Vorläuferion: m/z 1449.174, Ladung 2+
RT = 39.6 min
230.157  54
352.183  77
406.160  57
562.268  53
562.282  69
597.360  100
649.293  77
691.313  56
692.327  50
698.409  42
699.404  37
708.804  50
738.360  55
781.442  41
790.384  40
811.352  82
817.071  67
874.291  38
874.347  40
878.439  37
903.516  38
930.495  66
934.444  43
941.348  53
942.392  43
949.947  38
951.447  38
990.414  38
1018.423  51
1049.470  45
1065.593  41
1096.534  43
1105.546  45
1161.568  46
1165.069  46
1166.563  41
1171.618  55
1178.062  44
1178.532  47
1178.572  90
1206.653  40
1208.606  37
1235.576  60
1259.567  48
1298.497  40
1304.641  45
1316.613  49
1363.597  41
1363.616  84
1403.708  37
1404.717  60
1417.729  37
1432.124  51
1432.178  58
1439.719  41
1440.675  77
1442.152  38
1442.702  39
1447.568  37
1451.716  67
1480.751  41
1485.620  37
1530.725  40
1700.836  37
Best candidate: VAVEVVTTMTSADVMWQDGSVEC[Carbamidomethyl]NIR (high)
Cleavages seen: 11 of 25 | Protein match: (E3-independent) E2 ubiquitin-conjugating enzyme UBE2O (Ube2o, Q6ZPJ3) | Species: Mus musculus | Residues the ladder does not order: V1-V6, T8-M9, T10-D13, W16-Q17, G19-S20, C23-R26
Fragment matches:
230.157  54 ?
352.183  77 ?
406.160  57 ?
562.268  53 ?
562.282  69 y4
597.360  100 b6
649.293  77 ?
691.313  56 y5
692.327  50 ?
698.409  42 b7
699.404  37 ?
708.804  50 ?
738.360  55 ?
781.442  41 b8-H2O
790.384  40 y6
811.352  82 ?
817.071  67 ?
874.291  38 ?
874.347  40 ?
878.439  37 ?
903.516  38 ?
930.495  66 b9
934.444  43 y8
941.348  53 ?
942.392  43 ?
949.947  38 ?
951.447  38 ?
990.414  38 ?
1018.423  51 ?
1049.470  45 y9
1065.593  41 ?
1096.534  43 ?
1105.546  45 ?
1161.568  46 ?
1165.069  46 ?
1166.563  41 ?
1171.618  55 b12-H2O
1178.062  44 ?
1178.532  47 ?
1178.572  90 ?
1206.653  40 ?
1208.606  37 ?
1235.576  60 ?
1259.567  48 ?
1298.497  40 ?
1304.641  45 b13
1316.613  49 ?
1363.597  41 y11
1363.616  84 ?
1403.708  37 b14
1404.717  60 b14 13C
1417.729  37 ?
1432.124  51 ?
1432.178  58 ?
1439.719  41 ?
1440.675  77 precursor-NH3 2+
1442.152  38 ?
1442.702  39 ?
1447.568  37 ?
1451.716  67 ?
1480.751  41 ?
1485.620  37 ?
1530.725  40 ?
1700.836  37 ?

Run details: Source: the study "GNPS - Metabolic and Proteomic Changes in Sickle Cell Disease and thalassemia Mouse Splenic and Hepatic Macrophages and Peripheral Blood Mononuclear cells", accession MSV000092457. Sample: Mus musculus. Sample conditions: material: spleen macrophages; health: beta-thalassemia; genotype: Hbbth3/+ (heterozygous beta1/beta2 globin deletion). The peptides come from proteins digested with trypsin. Tandem mass spectra were obtained on timsTOF Pro 2.